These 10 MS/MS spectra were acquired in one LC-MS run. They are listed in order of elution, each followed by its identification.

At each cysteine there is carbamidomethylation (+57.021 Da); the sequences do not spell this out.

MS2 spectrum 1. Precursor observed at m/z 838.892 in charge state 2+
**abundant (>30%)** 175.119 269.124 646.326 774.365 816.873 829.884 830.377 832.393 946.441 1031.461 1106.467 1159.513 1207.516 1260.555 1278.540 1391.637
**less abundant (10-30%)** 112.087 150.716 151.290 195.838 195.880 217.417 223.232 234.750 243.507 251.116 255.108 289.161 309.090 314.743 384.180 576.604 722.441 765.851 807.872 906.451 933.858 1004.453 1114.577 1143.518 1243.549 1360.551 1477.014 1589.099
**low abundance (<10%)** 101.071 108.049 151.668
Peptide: ERIATCNGEQTQNR - confident
Peak assignments:
101.071 → Imm-Q
112.087 → Imm-R-NH3
175.119 → y1
269.124 → b2-NH3
289.161 → y2
646.326 → y5
765.851 → y13-NH3(2+)
774.365 → y13(2+)
829.884 → p-H2O(2+)
830.377 → p-NH3(2+)
832.393 → y7
946.441 → y8
1031.461 → b9
1106.467 → y9
1159.513 → b10
1207.516 → y10
1243.549 → b11-NH3
1260.555 → b11
1278.540 → y11
1391.637 → y12

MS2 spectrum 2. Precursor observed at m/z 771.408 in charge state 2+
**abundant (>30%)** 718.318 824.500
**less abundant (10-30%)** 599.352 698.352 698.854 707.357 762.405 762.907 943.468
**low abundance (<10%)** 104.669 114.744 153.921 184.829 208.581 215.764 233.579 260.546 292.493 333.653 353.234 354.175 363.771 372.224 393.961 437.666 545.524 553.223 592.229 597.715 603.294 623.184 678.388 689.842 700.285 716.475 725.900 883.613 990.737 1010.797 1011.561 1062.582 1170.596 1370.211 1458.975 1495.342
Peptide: KGSVCADPKPQQVK - fairly confident
Peak assignments:
354.175 → internal PQQ
372.224 → b4
599.352 → y5
603.294 → b6
689.842 → b13-NH3(2+)
698.352 → b13(2+)
698.854 → y13-NH3(2+)
707.357 → y13(2+)
718.318 → b7
762.405 → p-H2O(2+)
762.907 → p-H2O(2+) iso1
824.500 → y7
943.468 → b9
1170.596 → y10

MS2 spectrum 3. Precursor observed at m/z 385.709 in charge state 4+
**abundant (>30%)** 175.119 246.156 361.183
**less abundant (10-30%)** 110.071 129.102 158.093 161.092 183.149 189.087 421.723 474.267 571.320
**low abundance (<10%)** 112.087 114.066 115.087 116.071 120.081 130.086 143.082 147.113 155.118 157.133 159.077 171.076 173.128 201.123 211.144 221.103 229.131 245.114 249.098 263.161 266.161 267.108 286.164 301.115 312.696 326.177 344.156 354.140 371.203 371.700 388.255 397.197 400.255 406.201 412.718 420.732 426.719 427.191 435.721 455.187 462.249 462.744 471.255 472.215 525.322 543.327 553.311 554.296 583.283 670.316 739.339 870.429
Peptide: TSEHKSSLVPLDAR - confident
Peak assignments:
110.071 → Imm-H
112.087 → Imm-R-NH3
158.093 → y1-NH3
161.092 → a2
171.076 → b2-H2O
173.128 → internal SL-CO
175.119 → y1
183.149 → internal PL-CO
189.087 → b2
201.123 → internal SL
211.144 → internal PL
229.131 → y2-NH3
246.156 → y2
249.098 → internal EH-H2O
266.161 → internal HK
267.108 → internal EH
286.164 → y5(2+)
344.156 → y3-NH3
354.140 → internal SEH
361.183 → y3
427.191 → a4
435.721 → b8(2+)
455.187 → b4
474.267 → y4
553.311 → y5-H2O
554.296 → y5-NH3
571.320 → y5
583.283 → b5
670.316 → b6
739.339 → b7-H2O
870.429 → b8

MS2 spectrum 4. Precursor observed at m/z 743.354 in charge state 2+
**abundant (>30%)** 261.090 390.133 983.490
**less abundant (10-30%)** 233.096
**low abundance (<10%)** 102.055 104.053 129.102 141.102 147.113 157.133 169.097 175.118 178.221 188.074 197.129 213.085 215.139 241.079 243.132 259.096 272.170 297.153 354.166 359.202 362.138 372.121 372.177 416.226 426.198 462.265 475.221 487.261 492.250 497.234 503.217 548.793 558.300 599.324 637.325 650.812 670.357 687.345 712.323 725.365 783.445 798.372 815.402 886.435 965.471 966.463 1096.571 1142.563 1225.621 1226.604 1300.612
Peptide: MEEIPAQEAAGSPR - confident
Peak assignments:
102.055 → Imm-E
104.053 → Imm-M
141.102 → internal PA-CO
169.097 → internal PA
175.118 → y1
215.139 → internal EI-CO
233.096 → a2
243.132 → internal EI
261.090 → b2
272.170 → y2
297.153 → internal PAQ
354.166 → internal EEI-H2O
359.202 → y3
362.138 → a3
372.121 → b3-H2O
372.177 → internal EEI
390.133 → b3
416.226 → y4
426.198 → internal PAQE
475.221 → a4
487.261 → y5
492.250 → y10(2+)
497.234 → internal PAQEA
503.217 → b4
548.793 → y11(2+)
558.300 → y6
687.345 → y7
798.372 → y8-NH3
815.402 → y8
886.435 → y9
965.471 → y10-H2O
966.463 → y10-NH3
983.490 → y10
1096.571 → y11
1225.621 → y12

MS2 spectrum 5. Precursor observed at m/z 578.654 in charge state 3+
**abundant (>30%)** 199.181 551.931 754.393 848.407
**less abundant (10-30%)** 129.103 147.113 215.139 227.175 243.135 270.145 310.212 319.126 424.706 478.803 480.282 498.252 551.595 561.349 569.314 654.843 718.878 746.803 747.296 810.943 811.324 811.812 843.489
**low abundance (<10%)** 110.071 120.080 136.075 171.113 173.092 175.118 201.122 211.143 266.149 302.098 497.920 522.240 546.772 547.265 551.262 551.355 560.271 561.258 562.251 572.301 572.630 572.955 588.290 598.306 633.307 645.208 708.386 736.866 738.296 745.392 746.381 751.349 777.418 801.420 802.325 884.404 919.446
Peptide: LLAQIQQERPLCHK - fairly confident
Peak assignments:
110.071 → Imm-H
129.103 → y1-H2O
147.113 → y1
199.181 → a2
227.175 → b2
598.306 → y9(2+)
654.843 → y10(2+)
718.878 → y11(2+)
745.392 → y12-H2O(2+)
754.393 → y12(2+)
810.943 → y13(2+)

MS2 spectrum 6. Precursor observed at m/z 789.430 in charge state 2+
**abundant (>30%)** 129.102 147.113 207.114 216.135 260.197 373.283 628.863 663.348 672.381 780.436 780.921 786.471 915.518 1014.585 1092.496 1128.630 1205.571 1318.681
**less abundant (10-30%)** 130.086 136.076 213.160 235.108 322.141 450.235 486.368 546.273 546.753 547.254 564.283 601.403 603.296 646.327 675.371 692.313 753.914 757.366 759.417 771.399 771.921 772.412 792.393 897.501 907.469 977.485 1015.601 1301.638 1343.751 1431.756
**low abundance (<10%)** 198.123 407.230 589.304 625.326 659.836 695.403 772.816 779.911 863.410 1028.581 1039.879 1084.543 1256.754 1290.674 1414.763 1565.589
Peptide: AYSKNVEGQDLLLK - confident
Peak assignments:
129.102 → y1-H2O
130.086 → y1-NH3
136.076 → Imm-Y
147.113 → y1
198.123 → internal SK-H2O
207.114 → a2
216.135 → internal SK
235.108 → b2
260.197 → y2
322.141 → b3
373.283 → y3
450.235 → b4
486.368 → y4
546.273 → b5-H2O
546.753 → b10(2+)
547.254 → b5-NH3
564.283 → b5
601.403 → y5
603.296 → b11(2+)
628.863 → y11(2+)
646.327 → b6-NH3
659.836 → b12(2+)
663.348 → b6
672.381 → y12(2+)
753.914 → y13(2+)
780.436 → p-H2O(2+)
780.921 → p-NH3(2+)
786.471 → y7
792.393 → b7
897.501 → y8-H2O
915.518 → y8
977.485 → b9
1014.585 → y9
1092.496 → b10
1128.630 → y10
1205.571 → b11
1290.674 → a12
1301.638 → b12-NH3
1318.681 → b12
1343.751 → y12
1431.756 → b13

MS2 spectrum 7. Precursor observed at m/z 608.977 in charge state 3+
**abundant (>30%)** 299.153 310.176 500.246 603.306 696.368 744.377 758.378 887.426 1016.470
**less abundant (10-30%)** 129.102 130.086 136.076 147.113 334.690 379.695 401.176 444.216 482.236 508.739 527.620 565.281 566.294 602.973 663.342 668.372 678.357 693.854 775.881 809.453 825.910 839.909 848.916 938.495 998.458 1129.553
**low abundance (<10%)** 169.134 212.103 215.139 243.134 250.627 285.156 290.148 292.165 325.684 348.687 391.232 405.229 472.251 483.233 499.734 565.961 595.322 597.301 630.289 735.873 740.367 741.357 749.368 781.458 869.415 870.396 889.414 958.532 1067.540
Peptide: EDRVPVLEEYREYK - confident
Peak assignments:
129.102 → y1-H2O
130.086 → y1-NH3
136.076 → Imm-Y
147.113 → y1
215.139 → internal LE-CO
243.134 → internal LE
250.627 → b4(2+)
290.148 → b5-H2O(2+)
292.165 → y2-H2O
299.153 → b5(2+)
310.176 → y2
348.687 → b6(2+)
379.695 → y5(2+)
401.176 → b3
405.229 → b7(2+)
444.216 → y6(2+)
472.251 → a4
482.236 → b4-H2O
499.734 → y7-H2O(2+)
500.246 → b4
508.739 → y7(2+)
527.620 → y12(3+)
565.281 → y8(2+)
565.961 → y13(3+)
566.294 → y13(3+) iso1
595.322 → y4
597.301 → b5
602.973 → p-H2O(3+)
603.306 → p-NH3(3+)
663.342 → y10(2+)
668.372 → a6
678.357 → b6-H2O
693.854 → b11(2+)
696.368 → b6
740.367 → y5-H2O
741.357 → y5-NH3
749.368 → b12-H2O(2+)
758.378 → y5
781.458 → a7
809.453 → b7
839.909 → b13(2+)
869.415 → y6-H2O
870.396 → y6-NH3
887.426 → y6
938.495 → b8
998.458 → y7-H2O
1016.470 → y7
1067.540 → b9
1129.553 → y8

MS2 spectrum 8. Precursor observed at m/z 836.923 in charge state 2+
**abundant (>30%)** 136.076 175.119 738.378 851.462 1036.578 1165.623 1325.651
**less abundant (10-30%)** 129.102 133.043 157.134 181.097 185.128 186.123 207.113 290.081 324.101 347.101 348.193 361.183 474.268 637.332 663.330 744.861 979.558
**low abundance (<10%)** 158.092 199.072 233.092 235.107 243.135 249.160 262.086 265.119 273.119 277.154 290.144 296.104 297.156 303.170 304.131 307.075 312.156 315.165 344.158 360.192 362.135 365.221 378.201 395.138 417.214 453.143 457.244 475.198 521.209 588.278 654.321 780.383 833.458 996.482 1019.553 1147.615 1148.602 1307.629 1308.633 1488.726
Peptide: LAYCEGKLTYLADR - confident
Peak assignments:
133.043 → Imm-C(cam)
136.076 → Imm-Y
157.134 → a2
158.092 → y1-NH3
175.119 → y1
185.128 → b2
186.123 → internal GK
207.113 → internal AY-CO
235.107 → internal AY
249.160 → internal YL-CO
262.086 → internal CE-CO
265.119 → internal TY
273.119 → y2-NH3
277.154 → internal YL
290.081 → internal CE
290.144 → y2
296.104 → internal YC-CO
297.156 → internal EGK-H2O
315.165 → internal EGK
324.101 → internal YC
344.158 → y3-NH3
347.101 → internal CEG
348.193 → b3
360.192 → internal LTY-H2O
361.183 → y3
378.201 → internal LTY
395.138 → internal AYC
453.143 → internal YCE
457.244 → y4-NH3
474.268 → y4
475.198 → internal CEGK
637.332 → y5
654.321 → y11-H2O(2+)
663.330 → y11(2+)
738.378 → y6
744.861 → y12(2+)
780.383 → y13(2+)
833.458 → y7-H2O
851.462 → y7
979.558 → y8
1019.553 → y9-NH3
1036.578 → y9
1147.615 → y10-H2O
1148.602 → y10-NH3
1165.623 → y10
1308.633 → y11-NH3
1325.651 → y11
1488.726 → y12

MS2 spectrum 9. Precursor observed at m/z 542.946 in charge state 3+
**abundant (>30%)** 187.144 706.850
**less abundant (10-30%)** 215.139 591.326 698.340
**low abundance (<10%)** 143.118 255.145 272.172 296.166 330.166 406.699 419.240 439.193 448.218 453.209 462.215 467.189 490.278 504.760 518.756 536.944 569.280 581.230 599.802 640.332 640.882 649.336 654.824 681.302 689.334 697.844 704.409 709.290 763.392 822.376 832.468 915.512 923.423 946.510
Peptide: TLDVDHNQLTAFPR - confident
Peak assignments:
187.144 → a2
215.139 → b2
255.145 → y2-NH3
272.172 → y2
296.166 → y5(2+)
330.166 → b3
419.240 → y3
453.209 → b8-H2O(2+)
462.215 → b8(2+)
467.189 → internal DVDH
490.278 → y4
518.756 → b9(2+)
536.944 → p-H2O(3+)
569.280 → b10(2+)
591.326 → y5
599.802 → y10(2+)
640.332 → y11-H2O(2+)
649.336 → y11(2+)
697.844 → y12-H2O(2+)
698.340 → y12-NH3(2+)
704.409 → y6
706.850 → y12(2+)
763.392 → y13(2+)
832.468 → y7
923.423 → b8
946.510 → y8

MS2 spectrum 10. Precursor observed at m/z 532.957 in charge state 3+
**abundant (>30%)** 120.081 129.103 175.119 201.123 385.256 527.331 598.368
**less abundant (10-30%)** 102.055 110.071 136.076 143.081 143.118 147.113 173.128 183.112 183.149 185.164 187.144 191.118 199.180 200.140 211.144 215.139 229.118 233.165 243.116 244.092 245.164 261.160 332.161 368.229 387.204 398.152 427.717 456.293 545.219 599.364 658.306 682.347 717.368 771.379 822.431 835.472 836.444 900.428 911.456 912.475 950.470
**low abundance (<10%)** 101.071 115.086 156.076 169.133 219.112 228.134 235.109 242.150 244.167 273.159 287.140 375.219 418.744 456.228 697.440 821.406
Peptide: MEHFLLEVAAAPLR - confident
Peak assignments:
102.055 → Imm-E
110.071 → Imm-H
120.081 → Imm-F
175.119 → y1
242.150 → internal VAA
368.229 → y3-NH3
385.256 → y3
398.152 → b3
456.293 → y4
527.331 → y5
545.219 → b4
598.368 → y6
658.306 → b5
697.440 → y7
771.379 → b6
900.428 → b7

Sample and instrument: Conditions of this sample: run type: standard. Fragmentation type: HCD. Source: synthetic peptides.